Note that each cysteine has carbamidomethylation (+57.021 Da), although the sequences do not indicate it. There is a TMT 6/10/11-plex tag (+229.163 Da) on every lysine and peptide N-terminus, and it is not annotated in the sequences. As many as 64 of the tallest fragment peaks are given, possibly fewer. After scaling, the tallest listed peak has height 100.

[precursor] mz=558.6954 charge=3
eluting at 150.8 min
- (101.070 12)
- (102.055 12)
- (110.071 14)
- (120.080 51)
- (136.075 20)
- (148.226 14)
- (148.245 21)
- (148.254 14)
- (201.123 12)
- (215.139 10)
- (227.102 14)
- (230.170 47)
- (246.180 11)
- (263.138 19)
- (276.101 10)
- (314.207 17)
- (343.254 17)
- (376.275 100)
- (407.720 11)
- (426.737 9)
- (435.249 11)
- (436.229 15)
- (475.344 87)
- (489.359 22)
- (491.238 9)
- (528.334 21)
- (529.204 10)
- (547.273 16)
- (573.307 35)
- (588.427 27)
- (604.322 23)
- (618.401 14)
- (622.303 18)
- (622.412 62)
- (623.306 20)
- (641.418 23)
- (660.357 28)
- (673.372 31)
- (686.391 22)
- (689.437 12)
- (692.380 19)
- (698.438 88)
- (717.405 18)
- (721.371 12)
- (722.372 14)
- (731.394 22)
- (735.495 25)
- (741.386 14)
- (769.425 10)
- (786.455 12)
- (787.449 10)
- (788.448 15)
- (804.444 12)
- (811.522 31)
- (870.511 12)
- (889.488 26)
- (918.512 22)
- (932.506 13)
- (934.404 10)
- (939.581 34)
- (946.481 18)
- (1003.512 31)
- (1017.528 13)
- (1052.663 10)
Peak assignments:
y1 +K 376.275
y2 +V 475.344
y3 +F 622.412
y4 +L 735.495
b1 +L 343.254
b3 +QG 528.334
b4 +L 641.418
b5 +G 698.438
b6 +L 811.522
b7 +Q 939.581
b8 +L 1052.663
Imm-Q 101.070
Imm-F 120.080
cleaved tag 230.170
ID: LQGLGLQLFVK
Estimated probability: 99%
Close rivals: none
Modifications: only the fixed ones
Molecular formula: C74[13C]8H138N16[15N]2O18
Calculated monoisotopic mass: 1673.0646 Da
Intensity explained: 42%
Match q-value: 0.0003
Taxon: Felis catus
Measured neutral mass: 1673.064 Da
Further peaks fit a co-eluting peptide: SNEILTAIIQGMR, 3+, precursor 558.99. Ions: y4 491.238, y5 604.322, b4 673.372, y6 717.405, b5 786.455, y7 788.448, y8 889.488

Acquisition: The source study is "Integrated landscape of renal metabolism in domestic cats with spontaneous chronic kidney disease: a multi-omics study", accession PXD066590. The biological material was derived from Felis catus. Proteolysis was carried out with trypsin. Instrument | Orbitrap Fusion Lumos.